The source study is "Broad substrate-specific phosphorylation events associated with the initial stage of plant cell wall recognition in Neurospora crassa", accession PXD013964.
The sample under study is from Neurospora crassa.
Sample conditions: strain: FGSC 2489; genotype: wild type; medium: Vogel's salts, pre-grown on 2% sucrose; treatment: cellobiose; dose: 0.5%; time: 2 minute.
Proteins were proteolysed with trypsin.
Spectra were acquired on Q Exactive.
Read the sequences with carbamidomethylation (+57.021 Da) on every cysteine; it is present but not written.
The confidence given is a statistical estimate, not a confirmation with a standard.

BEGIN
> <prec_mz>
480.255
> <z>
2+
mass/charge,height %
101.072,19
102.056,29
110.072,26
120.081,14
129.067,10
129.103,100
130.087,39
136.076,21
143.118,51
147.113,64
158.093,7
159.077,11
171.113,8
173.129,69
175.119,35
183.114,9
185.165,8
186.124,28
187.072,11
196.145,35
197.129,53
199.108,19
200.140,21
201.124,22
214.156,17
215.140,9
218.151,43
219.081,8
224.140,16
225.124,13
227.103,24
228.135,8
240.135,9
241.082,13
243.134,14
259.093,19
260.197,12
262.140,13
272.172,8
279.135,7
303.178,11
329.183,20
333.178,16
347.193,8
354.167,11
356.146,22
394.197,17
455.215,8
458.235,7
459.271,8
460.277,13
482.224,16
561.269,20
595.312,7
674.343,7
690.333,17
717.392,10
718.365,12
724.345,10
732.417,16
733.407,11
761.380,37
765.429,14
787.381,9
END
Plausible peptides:
1. QLEELEAK, confident, 99%
Mods: none; Calculated monoisotopic mass: 958.4971 Da; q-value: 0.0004; Source protein: ELK domain-containing protein (NCU04826, Q7S6K9); Species: Neurospora crassa; Neutral mass: 958.495 Da
Matched peaks: [(147.113, "y1"), (218.151, "y2"), (347.193, "y3"), (460.277, "y4"), (718.365, "y6"), (129.103, "y1-18"), (130.087, "y1-17"), (200.140, "y2-18"), (201.124, "y2-17"), (329.183, "y3-18"), (224.140, "b2-18"), (225.124, "b2-17"), (354.167, "b3-17"), (482.224, "b4-18"), (595.312, "b5-18"), (724.345, "b6-18"), (101.072, "a1"), (214.156, "a2"), (102.056, "immonium E")]